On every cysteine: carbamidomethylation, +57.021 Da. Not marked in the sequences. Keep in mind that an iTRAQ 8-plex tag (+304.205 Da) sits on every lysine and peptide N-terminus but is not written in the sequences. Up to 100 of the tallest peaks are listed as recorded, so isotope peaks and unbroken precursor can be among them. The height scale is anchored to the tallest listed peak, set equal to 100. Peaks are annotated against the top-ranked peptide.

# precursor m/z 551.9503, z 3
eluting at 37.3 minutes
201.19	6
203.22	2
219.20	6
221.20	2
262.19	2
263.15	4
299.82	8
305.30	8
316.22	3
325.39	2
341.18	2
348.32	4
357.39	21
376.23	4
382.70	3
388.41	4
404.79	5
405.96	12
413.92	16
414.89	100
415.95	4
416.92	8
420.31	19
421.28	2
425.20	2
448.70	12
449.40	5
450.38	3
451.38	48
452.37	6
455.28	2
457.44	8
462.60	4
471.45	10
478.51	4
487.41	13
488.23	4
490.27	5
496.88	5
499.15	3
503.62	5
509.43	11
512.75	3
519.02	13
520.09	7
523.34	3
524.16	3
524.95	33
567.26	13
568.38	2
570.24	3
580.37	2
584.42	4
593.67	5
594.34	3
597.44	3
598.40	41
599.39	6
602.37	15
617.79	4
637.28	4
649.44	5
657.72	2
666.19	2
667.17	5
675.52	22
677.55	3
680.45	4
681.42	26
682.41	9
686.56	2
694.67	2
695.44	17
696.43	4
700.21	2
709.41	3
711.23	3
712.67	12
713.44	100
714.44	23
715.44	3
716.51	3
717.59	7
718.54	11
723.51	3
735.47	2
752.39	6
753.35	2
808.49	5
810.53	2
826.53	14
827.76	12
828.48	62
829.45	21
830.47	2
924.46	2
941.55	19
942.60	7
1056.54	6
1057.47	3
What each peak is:
- y2²⁺, 299.82
- y3²⁺, 357.39
- b4-H2O²⁺, 405.96
- y4²⁺, 413.92
- b4²⁺, 414.89
- b1, 420.31
- b1 M+1, 421.28
- y1, 451.38
- y1 M+1, 452.37
- b5²⁺, 471.45
- y5²⁺, 487.41
- b2, 567.26
- b2 M+1, 568.38
- y2-H2O, 580.37
- y2, 598.40
- y2 M+1, 599.39
- b7²⁺, 602.37
- b3, 681.42
- b3 M+1, 682.41
- y3-H2O, 695.44
- y3, 713.44
- y3 M+1, 714.44
- y4, 826.53
- b4, 828.48
- b4 M+1, 829.45
- b5, 941.55
- b5 M+1, 942.60
- b6, 1056.54
- b6 M+1, 1057.47
Putative IDs:
1. DFNM(ox)IDM(ox)K [very high]
Chemical formula: C57[13C]14H116N16[15N]2O22S2 | Monoisotopic mass: 1652.8363 Da | Precursor error: -4.4 ppm | Matched intensity: 64% | Cleavages seen: 7 of 7 | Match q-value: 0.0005 | Protein match: DNA-directed RNA polymerase I subunit RPA1 (Polr1a, O54889) | Protein positions: 864-871 | Stretches of unproven order: none

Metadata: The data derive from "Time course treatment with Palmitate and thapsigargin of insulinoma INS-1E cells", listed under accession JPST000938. Sample origin: Rattus rattus. The sample: material: INS-1E insulinoma cells; strain: INS-1E. For digestion, trypsin was used. Fragmentation by CID; spectra measured on LTQ Orbitrap Velos. Low-resolution MS/MS; allow 0.5 m/z on fragment masses.